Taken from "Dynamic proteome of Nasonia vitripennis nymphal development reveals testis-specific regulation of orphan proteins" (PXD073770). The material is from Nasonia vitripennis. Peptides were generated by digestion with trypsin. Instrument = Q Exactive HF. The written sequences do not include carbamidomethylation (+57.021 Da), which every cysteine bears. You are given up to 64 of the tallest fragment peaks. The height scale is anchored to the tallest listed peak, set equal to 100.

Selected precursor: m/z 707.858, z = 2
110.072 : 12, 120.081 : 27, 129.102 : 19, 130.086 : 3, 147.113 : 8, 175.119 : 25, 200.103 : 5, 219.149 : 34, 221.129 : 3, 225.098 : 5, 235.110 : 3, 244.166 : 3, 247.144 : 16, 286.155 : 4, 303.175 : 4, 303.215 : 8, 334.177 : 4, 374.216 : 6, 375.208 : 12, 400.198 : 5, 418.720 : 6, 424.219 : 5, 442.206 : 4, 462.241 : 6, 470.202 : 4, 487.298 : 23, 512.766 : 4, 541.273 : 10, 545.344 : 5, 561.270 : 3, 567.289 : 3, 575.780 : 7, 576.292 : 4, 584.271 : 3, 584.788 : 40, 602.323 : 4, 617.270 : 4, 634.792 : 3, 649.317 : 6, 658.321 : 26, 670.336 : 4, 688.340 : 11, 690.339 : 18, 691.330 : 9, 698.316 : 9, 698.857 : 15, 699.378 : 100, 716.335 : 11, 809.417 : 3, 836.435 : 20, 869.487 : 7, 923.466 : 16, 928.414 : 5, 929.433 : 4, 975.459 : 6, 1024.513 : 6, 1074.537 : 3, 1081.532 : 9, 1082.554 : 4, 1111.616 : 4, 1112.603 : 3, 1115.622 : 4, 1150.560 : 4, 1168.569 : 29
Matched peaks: {"175.119": "y1", "303.175": "y2", "374.216": "y3", "487.298": "y4", "602.323": "y5", "699.378": "y6", "836.435": "y7", "418.720": "y7 2+", "923.466": "y8", "462.241": "y8 2+", "1024.513": "y9", "512.766": "y9 2+", "1081.532": "y10", "541.273": "y10 2+", "1168.569": "y11", "584.788": "y11 2+", "658.321": "y12 2+", "247.144": "b2", "334.177": "b3", "716.335": "b7", "928.414": "b9", "1150.560": "y11-H2O", "575.780": "y11-H2O 2+", "649.317": "y12-H2O 2+", "561.270": "b6-H2O", "219.149": "a2", "688.340": "a7", "698.857": "parent-H2O 2+", "200.103": "internal AQ", "225.098": "internal SH", "110.072": "imm(H)", "120.081": "imm(F)"}
Call: VFSGTSHPDLAQR
Est. probability: 99%
Modified residues: none
Bonds covered: 12 of 12
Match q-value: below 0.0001
Measured neutral mass: 1413.701 Da
Order not fixed by the main ion series: none